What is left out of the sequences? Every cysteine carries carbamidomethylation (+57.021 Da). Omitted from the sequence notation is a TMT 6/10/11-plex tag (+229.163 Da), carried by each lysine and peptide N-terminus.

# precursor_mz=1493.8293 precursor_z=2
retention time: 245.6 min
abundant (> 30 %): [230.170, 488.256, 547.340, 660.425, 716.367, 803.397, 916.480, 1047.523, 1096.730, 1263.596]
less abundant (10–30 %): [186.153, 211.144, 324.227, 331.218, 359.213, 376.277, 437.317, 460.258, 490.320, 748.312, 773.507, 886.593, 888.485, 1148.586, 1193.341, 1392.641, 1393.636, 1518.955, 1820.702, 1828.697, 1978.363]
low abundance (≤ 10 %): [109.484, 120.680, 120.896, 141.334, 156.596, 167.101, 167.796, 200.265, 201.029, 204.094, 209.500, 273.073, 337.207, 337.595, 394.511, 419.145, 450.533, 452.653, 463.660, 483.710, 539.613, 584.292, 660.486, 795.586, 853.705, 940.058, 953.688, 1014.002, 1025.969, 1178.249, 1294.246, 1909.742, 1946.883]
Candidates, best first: {"EELDSLMTDETIANVPILILGNK": 0.99}
Modifications: only the fixed ones
Precursor error: +3.0 ppm
Intensity explained: 67%
Cleavages seen: 15 of 22
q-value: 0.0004
Observed mass: 2985.644 Da
Residues whose order the peaks leave open: L3-D4, T8-D9, T11-V15, P16-I17
Peak annotations: int PI at 211.14 | tag ion at 230.17 | int PIL at 324.23 | a(1) at 331.22 | b(1) at 359.21 | y(1) at 376.28 | int PILI at 437.32 | a(2) at 460.26 | b(2) at 488.26 | y(2) at 490.32 | y(3) at 547.34 | y(4) at 660.43 | b(4) at 716.37 | y(5) at 773.51 | b(5) at 803.40 | y(6) at 886.59 | a(6) at 888.49 | b(6) at 916.48 | b(7) at 1047.52 | y(8) at 1096.73 | b(9) at 1263.60 | b(10) at 1392.64

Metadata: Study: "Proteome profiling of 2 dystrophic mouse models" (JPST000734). Material from Mus musculus was analysed. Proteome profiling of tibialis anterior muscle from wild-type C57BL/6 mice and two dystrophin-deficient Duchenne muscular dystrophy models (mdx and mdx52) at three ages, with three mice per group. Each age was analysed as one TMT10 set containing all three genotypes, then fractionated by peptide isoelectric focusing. Recorded for this sample: strain: C57BL/6 background; material: tibialis anterior muscle; health: mixed: healthy and Duchenne muscular dystrophy models; time: 16 weeks of age; multiplexed genotypes: wild type, mdx, mdx52 (3 mice each). Cleaved with trypsin. Precursors were fragmented using HCD; instrument: Q Exactive.